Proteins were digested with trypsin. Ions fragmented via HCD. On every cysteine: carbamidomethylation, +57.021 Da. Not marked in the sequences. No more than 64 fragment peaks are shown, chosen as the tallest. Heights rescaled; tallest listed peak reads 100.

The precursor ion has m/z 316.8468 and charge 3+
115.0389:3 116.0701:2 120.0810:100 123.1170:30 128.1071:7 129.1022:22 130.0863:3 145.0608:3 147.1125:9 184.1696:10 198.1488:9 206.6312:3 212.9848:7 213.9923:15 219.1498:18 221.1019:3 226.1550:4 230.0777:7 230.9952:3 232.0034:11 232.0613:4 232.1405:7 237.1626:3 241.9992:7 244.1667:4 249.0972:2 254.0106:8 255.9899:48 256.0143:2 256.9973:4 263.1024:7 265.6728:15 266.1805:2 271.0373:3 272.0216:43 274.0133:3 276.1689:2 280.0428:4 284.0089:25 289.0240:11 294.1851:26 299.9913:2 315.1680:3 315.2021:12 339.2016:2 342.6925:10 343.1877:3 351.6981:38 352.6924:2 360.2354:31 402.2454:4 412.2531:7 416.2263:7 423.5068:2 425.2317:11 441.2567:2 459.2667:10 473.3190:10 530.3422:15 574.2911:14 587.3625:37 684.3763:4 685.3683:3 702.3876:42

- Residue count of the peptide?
  It contains 9 residues.

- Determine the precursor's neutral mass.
  947.519 Da, found by subtracting 1.00728 from the m/z and multiplying the difference by 3.

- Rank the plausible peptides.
  VFN[Deamidated]GGLGRK (confidence 99%)

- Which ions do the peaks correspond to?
  120.0810: imm. F | 129.1022: y1-H2O | 130.0863: y1-NH3 | 147.1125: y1 | 219.1498: a2 | 230.0777: int N[Deamidated]GG | 237.1626: y4++ | 263.1024: int FN[Deamidated] | 265.6728: y5++ | 294.1851: y6++ | 343.1877: y7-NH3++ | 351.6981: y7++ | 360.2354: y3 | 425.2317: y8++ | 473.3190: y4 | 530.3422: y5 | 587.3625: y6 | 685.3683: y7-NH3 | 702.3876: y7

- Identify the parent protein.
  Signal-transducing adaptor protein 2 (STAP2, Q9UGK3), residues 361 to 369.

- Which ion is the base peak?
  You are looking at imm. F at m/z 120.0810, which corresponds to the immonium ion of phenylalanine.

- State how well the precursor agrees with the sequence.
  Expected m/z 316.8469; deviation -0.3 ppm.